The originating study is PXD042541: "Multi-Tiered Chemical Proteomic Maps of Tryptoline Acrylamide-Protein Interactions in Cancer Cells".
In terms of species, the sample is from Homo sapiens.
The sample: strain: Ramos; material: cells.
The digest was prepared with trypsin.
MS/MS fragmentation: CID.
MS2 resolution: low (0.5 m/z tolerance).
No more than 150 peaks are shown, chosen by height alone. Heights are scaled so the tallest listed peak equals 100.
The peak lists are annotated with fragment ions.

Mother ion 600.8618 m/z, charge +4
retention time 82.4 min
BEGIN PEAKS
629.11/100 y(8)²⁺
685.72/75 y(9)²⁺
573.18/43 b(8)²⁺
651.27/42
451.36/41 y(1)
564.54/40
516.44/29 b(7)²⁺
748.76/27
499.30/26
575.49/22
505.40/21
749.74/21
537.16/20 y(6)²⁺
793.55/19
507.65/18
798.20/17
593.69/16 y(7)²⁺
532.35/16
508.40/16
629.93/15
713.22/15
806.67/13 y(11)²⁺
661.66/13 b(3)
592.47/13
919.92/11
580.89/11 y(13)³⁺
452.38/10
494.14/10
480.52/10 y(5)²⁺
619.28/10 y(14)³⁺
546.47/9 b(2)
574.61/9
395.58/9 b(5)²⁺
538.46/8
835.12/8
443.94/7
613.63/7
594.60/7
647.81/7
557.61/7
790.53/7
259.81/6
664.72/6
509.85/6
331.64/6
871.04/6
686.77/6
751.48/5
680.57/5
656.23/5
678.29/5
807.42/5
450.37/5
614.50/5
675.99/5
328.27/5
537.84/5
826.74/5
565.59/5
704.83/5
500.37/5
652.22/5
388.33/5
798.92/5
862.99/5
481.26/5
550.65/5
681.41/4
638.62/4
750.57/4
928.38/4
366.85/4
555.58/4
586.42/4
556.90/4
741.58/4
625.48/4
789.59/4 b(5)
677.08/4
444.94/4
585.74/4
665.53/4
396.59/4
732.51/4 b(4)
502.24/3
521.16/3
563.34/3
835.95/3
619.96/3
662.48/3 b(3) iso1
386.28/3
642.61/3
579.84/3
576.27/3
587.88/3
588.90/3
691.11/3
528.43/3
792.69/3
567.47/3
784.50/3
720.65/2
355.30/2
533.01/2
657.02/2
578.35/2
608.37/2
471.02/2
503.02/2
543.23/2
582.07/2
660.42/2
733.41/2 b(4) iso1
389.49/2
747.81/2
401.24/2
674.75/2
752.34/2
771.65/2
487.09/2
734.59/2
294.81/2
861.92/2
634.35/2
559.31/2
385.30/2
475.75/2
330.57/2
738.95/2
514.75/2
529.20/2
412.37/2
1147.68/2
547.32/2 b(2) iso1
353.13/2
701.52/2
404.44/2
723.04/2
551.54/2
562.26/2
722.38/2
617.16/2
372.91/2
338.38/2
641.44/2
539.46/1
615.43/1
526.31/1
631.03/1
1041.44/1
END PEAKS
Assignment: K(tmtpro)LDAGNQLALIEELHK(tmtpro)
Posterior probability: 95%
Runners-up: -
PTMs: a TMTpro tag on K1 and a TMTpro tag on K16; Elemental formula: C95[13C]14H184N24[15N]4O31; Theoretical neutral mass: 2399.4033 Da; Precursor mass error: +6.1 ppm; Cleavages seen: 10 of 15; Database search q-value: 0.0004; Protein match: Stalled ribosome sensor GCN1 (GCN1, Q92616); Measured neutral mass: 2399.418 Da; Order not shown by the fragments: K1-L2, N6-Q7, E12-H15